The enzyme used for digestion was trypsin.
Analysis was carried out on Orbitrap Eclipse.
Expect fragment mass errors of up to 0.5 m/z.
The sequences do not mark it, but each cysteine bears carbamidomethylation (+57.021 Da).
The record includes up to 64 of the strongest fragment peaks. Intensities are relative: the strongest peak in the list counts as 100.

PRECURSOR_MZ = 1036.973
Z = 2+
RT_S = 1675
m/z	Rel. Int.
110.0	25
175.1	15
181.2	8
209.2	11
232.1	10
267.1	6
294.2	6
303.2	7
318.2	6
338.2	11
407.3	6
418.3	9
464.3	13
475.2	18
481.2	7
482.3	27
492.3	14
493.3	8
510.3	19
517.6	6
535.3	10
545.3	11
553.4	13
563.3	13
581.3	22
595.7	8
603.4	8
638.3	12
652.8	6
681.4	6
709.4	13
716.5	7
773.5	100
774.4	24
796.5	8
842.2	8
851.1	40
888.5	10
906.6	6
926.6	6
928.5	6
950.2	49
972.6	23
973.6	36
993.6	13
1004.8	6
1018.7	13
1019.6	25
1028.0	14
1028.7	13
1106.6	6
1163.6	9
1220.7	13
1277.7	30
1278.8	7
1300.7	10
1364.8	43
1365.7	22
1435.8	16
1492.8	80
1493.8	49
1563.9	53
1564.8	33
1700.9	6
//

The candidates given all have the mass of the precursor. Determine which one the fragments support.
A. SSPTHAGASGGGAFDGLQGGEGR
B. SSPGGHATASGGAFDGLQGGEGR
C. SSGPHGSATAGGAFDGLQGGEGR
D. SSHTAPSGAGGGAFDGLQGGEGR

Option: A; peptide: SSPTHAGASGGGAFDGLQGGEGR.

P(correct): 99%
Fragment assignments: y2 +GR (232.1), y4 +GE (418.3), y5 +G (475.2), y6 +Q (603.4), y7 +L (716.5), y8 +G (773.5), y9 +D (888.5), y11 +AF (1106.6), y12 +G (1163.6), y13 +G (1220.7), y14 +G (1277.7), y15 +S (1364.8), y16 +A (1435.8), y17 +G (1492.8), y18 +A (1563.9), y19 +H (1700.9), y19^2 (851.1), y22^2 +SPT (993.6), b5 (510.3), b6 +A (581.3), b7 +G (638.3), b8 +A (709.4), b9 +S (796.5), b15 (1300.7), y19-18^2 (842.2), b5-18 (492.3), b6-18 (563.3), a5 (482.3), a6 (553.4), a8 (681.4), b2 or y1 (175.1), y21^2 or b22^2 (950.2), precursor-18^2 (1028.0), H immonium (110.0), y8 13C (774.4), y14 13C (1278.8), y15 13C (1365.7), y17 13C (1493.8), y18 13C (1564.8)